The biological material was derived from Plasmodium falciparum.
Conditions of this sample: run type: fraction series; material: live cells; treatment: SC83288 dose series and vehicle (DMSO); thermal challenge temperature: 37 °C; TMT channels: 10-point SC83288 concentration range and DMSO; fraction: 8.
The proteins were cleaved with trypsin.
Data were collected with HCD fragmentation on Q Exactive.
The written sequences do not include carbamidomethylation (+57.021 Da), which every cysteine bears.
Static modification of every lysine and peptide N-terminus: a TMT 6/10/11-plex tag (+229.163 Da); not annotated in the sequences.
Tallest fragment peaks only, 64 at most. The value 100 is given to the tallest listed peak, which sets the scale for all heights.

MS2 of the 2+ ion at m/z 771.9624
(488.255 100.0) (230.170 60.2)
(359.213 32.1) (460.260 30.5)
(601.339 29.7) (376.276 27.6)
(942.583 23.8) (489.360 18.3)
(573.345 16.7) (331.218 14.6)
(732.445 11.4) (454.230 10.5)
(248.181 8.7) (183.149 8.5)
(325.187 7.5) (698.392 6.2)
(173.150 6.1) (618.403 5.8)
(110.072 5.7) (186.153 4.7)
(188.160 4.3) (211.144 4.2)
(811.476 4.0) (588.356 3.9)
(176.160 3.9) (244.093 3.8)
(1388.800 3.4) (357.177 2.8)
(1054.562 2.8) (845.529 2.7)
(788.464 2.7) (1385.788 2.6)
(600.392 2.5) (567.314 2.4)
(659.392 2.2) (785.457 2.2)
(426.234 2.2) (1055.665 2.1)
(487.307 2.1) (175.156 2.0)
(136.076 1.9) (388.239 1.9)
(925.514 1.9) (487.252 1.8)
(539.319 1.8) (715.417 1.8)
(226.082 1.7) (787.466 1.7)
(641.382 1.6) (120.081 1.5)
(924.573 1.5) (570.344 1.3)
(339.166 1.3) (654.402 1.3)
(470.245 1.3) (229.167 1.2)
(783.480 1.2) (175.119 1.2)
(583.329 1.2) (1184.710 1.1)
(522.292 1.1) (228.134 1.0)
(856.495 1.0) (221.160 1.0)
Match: EEIPINELK (confidence 0.99)
Calculated monoisotopic mass: 1541.9071 Da; Precursor mass error: +2.1 ppm; Share of listed intensity explained: 85%; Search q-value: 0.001; Precursor neutral mass: 1541.910 Da
Fragment ions: 183.15 -> internal-IP-CO, 211.14 -> internal-IP, 226.08 -> internal-NE-H2O, 228.13 -> internal-IN, 230.17 -> cleaved tag, 244.09 -> internal-NE, 325.19 -> internal-PIN, 331.22 -> a1, 339.17 -> internal-INE-H2O, 357.18 -> internal-INE, 359.21 -> b1, 376.28 -> y1, 454.23 -> internal-PINE, 460.26 -> a2, 470.25 -> b2-H2O, 488.26 -> b2, 489.36 -> y2, 567.31 -> internal-PINEL, 573.35 -> a3, 583.33 -> b3-H2O, 600.39 -> y3-H2O, 601.34 -> b3, 618.40 -> y3, 698.39 -> b4, 715.42 -> y4-NH3, 732.45 -> y4, 783.48 -> a5, 811.48 -> b5, 845.53 -> y5, 924.57 -> y6-H2O, 925.51 -> b6, 942.58 -> y6, 1054.56 -> b7, 1055.67 -> y7, 1184.71 -> y8